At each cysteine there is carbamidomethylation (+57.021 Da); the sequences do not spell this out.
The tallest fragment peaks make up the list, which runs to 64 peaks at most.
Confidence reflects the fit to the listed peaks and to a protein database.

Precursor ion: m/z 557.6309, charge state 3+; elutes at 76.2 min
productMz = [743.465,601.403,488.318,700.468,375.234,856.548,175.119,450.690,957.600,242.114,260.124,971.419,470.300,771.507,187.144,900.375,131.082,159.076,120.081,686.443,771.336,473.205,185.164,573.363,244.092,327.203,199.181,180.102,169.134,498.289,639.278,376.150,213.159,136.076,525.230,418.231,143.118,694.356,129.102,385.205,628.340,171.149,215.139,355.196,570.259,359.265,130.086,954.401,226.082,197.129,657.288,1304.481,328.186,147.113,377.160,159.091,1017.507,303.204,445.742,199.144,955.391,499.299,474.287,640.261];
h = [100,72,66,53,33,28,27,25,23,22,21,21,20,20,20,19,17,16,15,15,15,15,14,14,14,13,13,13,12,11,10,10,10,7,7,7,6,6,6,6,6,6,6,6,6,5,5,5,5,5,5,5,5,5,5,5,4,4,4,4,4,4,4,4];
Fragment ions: 175.119 [y1], 375.234 [y3], 488.318 [y4], 601.403 [y5], 700.468 [y6], 771.507 [y7], 376.150 [b3], 473.205 [b4], 570.259 [b5], 657.288 [b6], 771.336 [b7], 900.375 [b8], 971.419 [b9], 197.129 [b2-CH4SO], 639.278 [b6-H2O], 185.164 [internal-VL-CO], 213.159 [internal-VL], 226.082 [internal-NE-H2O], 244.092 [internal-NE], 525.230 [internal-PPSNE]
Plausible peptides:
1) LM[+15.9949]DPPSNEAVLLSIR: 99%
Precursor error: -0.0 ppm | Bonds covered: 11 of 14 | Source protein: ATP-dependent DNA/RNA helicase DHX36 (DHX36, Q9H2U1) | Location: 658-672 | Organism: Homo sapiens | Measured neutral mass: 1669.871 Da | Residues whose order the peaks leave open: L1-D3, S13-I14

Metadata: The sample was taken from Homo sapiens. Sample conditions: method: label-free. The sample was digested using trypsin. Fragmentation technique: HCD.